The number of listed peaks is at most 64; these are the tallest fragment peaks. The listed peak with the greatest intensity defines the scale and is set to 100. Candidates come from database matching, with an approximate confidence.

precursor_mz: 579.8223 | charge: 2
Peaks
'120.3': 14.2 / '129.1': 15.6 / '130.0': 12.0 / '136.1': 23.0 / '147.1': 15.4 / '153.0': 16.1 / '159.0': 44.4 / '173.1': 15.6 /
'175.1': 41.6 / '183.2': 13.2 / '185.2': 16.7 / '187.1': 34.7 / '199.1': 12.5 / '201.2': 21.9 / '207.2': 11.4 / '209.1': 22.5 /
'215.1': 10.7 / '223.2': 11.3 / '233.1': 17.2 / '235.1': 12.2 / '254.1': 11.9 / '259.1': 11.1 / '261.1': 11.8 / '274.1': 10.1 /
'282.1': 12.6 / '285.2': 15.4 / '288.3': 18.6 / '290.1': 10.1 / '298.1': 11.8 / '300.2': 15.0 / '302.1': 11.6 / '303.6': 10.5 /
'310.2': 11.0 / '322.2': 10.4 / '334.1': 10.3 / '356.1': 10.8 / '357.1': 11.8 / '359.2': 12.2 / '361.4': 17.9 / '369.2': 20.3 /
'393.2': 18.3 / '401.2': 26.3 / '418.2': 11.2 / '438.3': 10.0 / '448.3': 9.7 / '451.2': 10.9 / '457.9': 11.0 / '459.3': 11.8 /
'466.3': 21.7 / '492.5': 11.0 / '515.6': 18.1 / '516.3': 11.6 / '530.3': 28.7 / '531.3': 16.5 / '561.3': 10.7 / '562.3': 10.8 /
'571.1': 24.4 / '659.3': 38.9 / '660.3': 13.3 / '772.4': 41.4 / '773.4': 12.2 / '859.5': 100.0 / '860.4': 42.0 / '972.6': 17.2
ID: [Acetyl]-SKEIEELIR (confidence 0.65); or SK[Acetyl]EIEELIR (confidence 0.35)
Same sequence; the site is what is uncertain.
Fragment matches, assuming the first: 130.0 is b1; 175.1 is y1; 288.3 is y2; 359.2 is a3; 369.2 is b3-H2O; 401.2 is y3; 530.3 is y4; 571.1 is p-H2O++; 659.3 is y5; 660.3 is y5 isotope; 772.4 is y6; 773.4 is y6 isotope

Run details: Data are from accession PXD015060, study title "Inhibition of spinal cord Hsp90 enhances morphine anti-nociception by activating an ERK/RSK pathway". This sample is of Mus musculus origin. Recorded for this sample: material: spinal cord lysate; extract: SDS-PAGE gel slice, in-gel trypsin digest. Data were collected on Orbitrap Fusion Lumos. Expect fragment mass errors of up to 0.5 m/z.